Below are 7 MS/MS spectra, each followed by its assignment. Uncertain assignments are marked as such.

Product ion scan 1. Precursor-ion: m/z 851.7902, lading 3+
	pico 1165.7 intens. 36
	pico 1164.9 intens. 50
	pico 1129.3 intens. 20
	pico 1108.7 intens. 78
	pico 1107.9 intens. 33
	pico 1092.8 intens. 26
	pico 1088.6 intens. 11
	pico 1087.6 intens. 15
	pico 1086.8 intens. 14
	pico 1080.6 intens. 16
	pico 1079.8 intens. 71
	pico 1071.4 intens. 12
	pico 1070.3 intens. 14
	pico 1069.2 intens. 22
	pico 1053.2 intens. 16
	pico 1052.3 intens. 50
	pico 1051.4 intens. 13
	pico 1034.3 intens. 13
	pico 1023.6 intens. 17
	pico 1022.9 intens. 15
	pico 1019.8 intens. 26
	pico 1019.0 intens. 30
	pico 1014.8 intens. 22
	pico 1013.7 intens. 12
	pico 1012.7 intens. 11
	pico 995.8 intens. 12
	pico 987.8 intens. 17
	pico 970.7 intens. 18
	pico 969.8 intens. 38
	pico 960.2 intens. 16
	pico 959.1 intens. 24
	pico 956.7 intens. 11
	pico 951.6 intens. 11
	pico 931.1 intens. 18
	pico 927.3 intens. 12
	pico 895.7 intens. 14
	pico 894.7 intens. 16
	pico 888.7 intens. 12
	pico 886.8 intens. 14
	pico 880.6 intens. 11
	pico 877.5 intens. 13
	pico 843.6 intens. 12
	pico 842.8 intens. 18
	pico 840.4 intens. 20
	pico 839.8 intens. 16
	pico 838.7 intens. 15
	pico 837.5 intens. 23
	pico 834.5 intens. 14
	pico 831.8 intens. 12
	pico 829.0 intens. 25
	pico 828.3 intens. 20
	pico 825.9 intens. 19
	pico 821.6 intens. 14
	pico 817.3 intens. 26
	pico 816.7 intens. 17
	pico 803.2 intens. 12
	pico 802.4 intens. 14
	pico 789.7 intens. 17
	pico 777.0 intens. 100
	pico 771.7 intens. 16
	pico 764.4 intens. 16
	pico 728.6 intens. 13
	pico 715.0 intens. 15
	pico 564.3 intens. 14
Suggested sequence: GNTQLEQQILQVNPLLEAFGNAR [probable]
Explained intensity: 11%
Bond coverage: 8 of 22
Fragment matches: 564.3 y5 | 715.0 y13 2+ | 764.4 y7 | 771.7 y14 2+ | 828.3 y15 2+ | 877.5 y8 | 995.8 b18 2+ | 1069.2 b19 2+ | 1087.6 y10 | 1088.6 y10 isotope

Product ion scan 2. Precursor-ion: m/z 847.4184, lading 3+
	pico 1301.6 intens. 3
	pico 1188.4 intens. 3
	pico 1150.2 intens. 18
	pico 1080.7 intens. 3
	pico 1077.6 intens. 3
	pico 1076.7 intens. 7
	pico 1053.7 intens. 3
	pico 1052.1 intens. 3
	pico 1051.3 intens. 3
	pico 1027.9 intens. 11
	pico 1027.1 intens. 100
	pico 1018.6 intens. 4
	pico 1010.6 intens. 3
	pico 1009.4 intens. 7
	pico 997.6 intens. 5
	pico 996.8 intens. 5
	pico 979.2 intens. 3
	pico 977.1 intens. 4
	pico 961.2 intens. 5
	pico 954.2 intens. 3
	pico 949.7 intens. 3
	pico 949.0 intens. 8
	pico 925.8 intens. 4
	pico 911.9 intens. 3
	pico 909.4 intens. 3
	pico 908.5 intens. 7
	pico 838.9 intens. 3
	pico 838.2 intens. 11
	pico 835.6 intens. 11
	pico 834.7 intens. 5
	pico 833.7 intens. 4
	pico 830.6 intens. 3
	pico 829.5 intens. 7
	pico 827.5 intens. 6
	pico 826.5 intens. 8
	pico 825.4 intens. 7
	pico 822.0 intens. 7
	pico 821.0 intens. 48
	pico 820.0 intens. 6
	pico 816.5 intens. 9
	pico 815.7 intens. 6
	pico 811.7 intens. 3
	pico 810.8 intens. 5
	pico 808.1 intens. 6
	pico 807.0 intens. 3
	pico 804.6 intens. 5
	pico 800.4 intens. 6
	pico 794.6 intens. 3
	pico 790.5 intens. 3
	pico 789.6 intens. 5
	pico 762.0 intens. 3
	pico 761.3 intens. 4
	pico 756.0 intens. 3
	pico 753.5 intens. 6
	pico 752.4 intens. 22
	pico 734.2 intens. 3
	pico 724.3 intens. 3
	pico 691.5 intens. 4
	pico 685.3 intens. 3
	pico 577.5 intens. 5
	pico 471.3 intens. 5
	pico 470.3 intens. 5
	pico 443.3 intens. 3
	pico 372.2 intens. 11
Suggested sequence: QIM[Oxidation]VPEQTDISC[Carbamidomethyl]LTGVPEEHIK [probable]
Explained intensity: 39%
Bond coverage: 6 of 21
Fragment matches: 372.2 b3-NH3 | 470.3 b4-H2O | 752.4 y6 | 753.5 y6 isotope | 908.5 y8 | 909.4 y8 isotope | 1009.4 y9 | 1010.6 y9 isotope | 1027.1 y18 2+ | 1076.7 y19 2+ | 1150.2 y20 2+

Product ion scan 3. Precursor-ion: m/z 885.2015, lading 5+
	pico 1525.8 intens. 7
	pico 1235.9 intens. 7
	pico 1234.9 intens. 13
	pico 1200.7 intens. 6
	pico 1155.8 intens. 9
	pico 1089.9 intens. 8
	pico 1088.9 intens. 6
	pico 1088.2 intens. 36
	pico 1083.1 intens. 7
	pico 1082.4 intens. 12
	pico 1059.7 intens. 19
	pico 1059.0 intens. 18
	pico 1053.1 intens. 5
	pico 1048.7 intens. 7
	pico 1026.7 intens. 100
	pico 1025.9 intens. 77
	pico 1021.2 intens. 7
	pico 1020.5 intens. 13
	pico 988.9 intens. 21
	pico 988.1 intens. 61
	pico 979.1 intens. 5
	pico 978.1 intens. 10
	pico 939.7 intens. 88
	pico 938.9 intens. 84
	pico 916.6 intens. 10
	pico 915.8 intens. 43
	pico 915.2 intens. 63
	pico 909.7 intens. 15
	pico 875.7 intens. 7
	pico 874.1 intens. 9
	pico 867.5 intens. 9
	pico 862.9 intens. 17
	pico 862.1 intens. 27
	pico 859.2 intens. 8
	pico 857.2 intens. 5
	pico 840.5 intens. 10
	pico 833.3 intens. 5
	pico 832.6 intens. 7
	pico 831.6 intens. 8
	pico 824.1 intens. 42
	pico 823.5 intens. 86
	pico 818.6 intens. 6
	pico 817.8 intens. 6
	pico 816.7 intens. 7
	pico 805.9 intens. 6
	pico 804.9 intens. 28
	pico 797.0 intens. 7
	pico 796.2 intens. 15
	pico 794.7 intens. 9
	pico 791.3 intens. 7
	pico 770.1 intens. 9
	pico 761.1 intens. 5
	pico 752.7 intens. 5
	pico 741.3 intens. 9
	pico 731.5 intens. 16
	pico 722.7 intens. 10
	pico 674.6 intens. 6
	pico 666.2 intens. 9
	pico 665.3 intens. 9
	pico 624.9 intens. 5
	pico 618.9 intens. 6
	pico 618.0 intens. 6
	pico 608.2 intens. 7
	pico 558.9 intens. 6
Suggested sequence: IRGASQDNDGFSVNFAC[Carbamidomethyl]DPDNENC[Carbamidomethyl]AFHFNPRPNEGVVVR [probable]
Explained intensity: 54%
Bond coverage: 10 of 38
Fragment matches: 624.9 b12 2+ | 674.6 b13 2+ | 731.5 b14 2+ | 761.1 y13 2+ | 804.9 b15 2+ | 823.5 y21 3+ | 840.5 b16 2+ | 862.1 y22 3+ | 915.2 y23 3+ | 938.9 y24 3+ | 978.1 b18 2+ | 988.1 y25 3+ | 1025.9 y26 3+ or y9 | 1026.7 b19 2+ | 1059.0 y27 3+ | 1088.2 y28 3+ | 1234.9 y21 2+

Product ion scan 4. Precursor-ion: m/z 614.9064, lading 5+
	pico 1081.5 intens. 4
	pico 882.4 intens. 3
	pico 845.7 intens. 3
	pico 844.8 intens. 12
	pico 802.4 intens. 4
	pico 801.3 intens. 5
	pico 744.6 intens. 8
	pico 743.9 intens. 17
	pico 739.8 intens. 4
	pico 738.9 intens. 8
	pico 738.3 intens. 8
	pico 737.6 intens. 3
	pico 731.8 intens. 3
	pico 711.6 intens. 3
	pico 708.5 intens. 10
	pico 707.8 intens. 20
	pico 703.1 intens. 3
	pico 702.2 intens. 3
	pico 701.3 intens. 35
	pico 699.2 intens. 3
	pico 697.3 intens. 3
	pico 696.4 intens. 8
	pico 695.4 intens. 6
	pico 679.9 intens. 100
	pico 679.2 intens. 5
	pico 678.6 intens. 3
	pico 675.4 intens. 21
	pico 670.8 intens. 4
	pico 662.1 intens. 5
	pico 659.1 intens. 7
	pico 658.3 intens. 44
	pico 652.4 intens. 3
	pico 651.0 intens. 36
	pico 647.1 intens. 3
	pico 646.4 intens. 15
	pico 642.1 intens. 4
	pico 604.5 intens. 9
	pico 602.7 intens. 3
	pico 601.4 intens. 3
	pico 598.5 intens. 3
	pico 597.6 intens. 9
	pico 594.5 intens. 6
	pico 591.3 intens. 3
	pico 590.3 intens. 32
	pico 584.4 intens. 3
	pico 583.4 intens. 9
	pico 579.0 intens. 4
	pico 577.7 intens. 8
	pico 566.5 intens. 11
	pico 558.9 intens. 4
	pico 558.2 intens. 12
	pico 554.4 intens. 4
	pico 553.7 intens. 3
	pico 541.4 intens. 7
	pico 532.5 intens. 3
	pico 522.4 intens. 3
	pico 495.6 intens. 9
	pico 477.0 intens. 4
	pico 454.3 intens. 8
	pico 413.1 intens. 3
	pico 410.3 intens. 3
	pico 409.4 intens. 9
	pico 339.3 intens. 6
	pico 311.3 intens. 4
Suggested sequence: ALTVPELTQQIFDAKNMMAAC[Carbamidomethyl]DPRHGR [unlikely]
Fragment matches: 577.7 y15 3+ | 583.4 a6 | 604.5 y5-H2O | 708.5 y12 2+ | 1081.5 b10

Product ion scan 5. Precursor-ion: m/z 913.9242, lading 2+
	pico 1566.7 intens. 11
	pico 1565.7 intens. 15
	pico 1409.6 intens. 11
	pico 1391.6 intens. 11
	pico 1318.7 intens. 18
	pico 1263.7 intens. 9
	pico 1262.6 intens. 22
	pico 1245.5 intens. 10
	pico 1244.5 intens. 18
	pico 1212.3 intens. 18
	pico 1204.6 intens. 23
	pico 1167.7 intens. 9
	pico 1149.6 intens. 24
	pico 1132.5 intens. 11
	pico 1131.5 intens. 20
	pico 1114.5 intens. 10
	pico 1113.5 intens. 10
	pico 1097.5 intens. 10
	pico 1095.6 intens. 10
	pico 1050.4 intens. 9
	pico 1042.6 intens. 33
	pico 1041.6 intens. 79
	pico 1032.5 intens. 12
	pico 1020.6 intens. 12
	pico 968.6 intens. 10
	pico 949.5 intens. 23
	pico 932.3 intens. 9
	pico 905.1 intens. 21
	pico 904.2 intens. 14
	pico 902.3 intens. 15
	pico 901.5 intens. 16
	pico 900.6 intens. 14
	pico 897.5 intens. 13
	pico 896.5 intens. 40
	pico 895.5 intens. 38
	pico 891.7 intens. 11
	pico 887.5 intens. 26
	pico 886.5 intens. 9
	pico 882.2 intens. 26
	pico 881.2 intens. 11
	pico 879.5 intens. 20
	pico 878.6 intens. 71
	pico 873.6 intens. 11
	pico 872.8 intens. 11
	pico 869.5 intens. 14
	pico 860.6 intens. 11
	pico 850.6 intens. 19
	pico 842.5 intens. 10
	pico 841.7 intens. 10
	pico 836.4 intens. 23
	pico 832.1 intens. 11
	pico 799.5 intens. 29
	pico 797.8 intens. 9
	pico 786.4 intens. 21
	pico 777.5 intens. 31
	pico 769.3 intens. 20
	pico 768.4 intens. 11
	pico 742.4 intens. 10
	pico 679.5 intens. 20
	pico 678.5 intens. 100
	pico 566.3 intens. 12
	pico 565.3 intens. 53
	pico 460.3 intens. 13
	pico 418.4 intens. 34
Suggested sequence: MTEM[Oxidation]NYYTVLFGVSR [probable] or M[Oxidation]TEMNYYTVLFGVSR [unlikely]
Explained intensity: 60%
Bond coverage: 9 of 14
Fragment matches (top candidate): 418.4 y4 | 565.3 y5 | 566.3 y5 isotope | 678.5 y6 | 679.5 y6 isotope | 768.4 b6-H2O | 769.3 b6-NH3 | 777.5 y7 | 786.4 b6 | 860.6 y8-H2O | 878.6 y8 | 879.5 y8 isotope | 905.1 parent-H2O 2+ | 932.3 b7-NH3 | 949.5 b7 | 1032.5 b8-H2O | 1041.6 y9 | 1042.6 y9 isotope | 1050.4 b8 | 1131.5 b9-H2O | 1149.6 b9 | 1204.6 y10 | 1244.5 b10-H2O | 1262.6 b10 | 1263.7 b10 isotope | 1318.7 y11 | 1391.6 b11-H2O | 1409.6 b11 | 1565.7 b13 | 1566.7 b13 isotope

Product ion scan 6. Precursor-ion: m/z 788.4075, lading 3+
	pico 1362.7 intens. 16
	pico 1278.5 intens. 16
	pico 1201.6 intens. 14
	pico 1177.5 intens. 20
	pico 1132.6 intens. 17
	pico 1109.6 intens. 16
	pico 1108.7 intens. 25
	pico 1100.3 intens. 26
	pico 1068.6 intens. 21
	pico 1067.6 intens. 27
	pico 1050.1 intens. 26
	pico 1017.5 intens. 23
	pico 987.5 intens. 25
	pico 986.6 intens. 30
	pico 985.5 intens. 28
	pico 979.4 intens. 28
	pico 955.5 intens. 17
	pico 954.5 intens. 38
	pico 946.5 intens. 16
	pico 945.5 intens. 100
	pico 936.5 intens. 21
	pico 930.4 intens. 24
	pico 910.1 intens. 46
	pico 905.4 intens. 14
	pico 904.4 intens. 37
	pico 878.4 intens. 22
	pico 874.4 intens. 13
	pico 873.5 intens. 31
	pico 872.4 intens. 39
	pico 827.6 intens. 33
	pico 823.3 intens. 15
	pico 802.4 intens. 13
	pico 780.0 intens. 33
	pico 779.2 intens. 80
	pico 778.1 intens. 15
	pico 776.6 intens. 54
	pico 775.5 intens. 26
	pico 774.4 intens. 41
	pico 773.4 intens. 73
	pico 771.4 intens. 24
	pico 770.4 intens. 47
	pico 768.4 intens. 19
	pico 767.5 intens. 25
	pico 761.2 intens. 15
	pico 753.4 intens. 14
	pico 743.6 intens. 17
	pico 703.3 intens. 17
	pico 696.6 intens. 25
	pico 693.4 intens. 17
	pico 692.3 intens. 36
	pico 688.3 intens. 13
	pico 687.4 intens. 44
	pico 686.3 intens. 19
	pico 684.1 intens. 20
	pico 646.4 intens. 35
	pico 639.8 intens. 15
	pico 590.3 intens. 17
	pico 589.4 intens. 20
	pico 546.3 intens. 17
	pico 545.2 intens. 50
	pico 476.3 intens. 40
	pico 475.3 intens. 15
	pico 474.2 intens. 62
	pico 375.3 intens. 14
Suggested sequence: M[Oxidation]VLVDLPGIISTETSVM[Oxidation]APETK [probable]
Explained intensity: 40%
Bond coverage: 9 of 21
Fragment matches: 474.2 y4 | 475.3 y4 isotope | 545.2 y5 | 546.3 y5 isotope | 639.8 y12-H2O 2+ | 684.1 b13-H2O 2+ | 687.4 b6 | 688.3 b6 isotope | 692.3 y6 | 693.4 y6 isotope | 743.6 b14 2+ | 778.1 b15-H2O 2+ | 827.6 b16-H2O 2+ | 878.4 y8 | 910.1 b17 2+ | 936.5 b9-H2O or b18-H2O 2+ | 945.5 b18 2+ | 954.5 b9 | 955.5 b9 isotope | 979.4 y9 | 1067.6 b10 | 1068.6 b10 isotope | 1108.7 y21 2+ | 1278.5 y12-H2O

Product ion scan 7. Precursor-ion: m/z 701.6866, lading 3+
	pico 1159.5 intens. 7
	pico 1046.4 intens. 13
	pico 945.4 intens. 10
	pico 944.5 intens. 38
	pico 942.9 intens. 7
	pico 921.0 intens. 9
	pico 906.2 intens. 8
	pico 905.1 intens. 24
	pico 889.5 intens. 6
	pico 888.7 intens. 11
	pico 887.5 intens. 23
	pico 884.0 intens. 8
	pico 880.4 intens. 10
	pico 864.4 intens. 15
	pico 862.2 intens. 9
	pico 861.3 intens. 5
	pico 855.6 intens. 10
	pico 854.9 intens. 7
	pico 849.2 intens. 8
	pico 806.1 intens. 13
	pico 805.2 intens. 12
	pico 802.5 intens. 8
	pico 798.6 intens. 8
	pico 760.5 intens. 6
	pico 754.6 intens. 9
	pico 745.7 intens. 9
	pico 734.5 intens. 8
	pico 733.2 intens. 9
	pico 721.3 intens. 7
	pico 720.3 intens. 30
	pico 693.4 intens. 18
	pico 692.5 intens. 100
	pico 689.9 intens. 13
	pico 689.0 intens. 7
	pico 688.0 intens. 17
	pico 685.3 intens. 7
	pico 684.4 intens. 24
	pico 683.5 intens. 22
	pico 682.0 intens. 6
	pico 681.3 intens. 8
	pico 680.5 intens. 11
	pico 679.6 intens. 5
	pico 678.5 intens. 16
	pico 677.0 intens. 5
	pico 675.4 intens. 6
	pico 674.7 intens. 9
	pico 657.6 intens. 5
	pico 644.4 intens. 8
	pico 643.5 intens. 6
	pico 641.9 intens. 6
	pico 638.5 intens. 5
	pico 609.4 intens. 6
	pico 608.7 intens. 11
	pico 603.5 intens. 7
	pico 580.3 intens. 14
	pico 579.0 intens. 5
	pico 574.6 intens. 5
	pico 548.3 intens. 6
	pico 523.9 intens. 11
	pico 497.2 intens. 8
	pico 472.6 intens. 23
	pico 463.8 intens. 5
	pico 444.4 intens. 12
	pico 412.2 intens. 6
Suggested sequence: QMVTM[Oxidation]IPGDGIGPEISQSVK [possible] or QM[Oxidation]VTMIPGDGIGPEISQSVK [unlikely]
Fragment matches (top candidate): 523.9 b10 2+ | 548.3 y5 | 580.3 b11 2+ | 608.7 b12 2+ | 692.5 y14 2+ | 720.3 b6 | 721.3 b6 isotope | 887.5 y8 | 944.5 y9 | 945.4 y9 isotope | 1046.4 b10 | 1159.5 b11

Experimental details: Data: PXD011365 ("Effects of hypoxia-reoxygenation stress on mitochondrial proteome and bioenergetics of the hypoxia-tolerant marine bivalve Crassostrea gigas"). The sample is from Magallana gigas. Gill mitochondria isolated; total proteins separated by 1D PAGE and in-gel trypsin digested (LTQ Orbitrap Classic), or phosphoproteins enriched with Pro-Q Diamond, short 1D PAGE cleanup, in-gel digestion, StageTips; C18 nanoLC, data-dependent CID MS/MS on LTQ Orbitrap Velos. Proteolysis: trypsin. The fragment scans are low resolution (about ±0.5 m/z).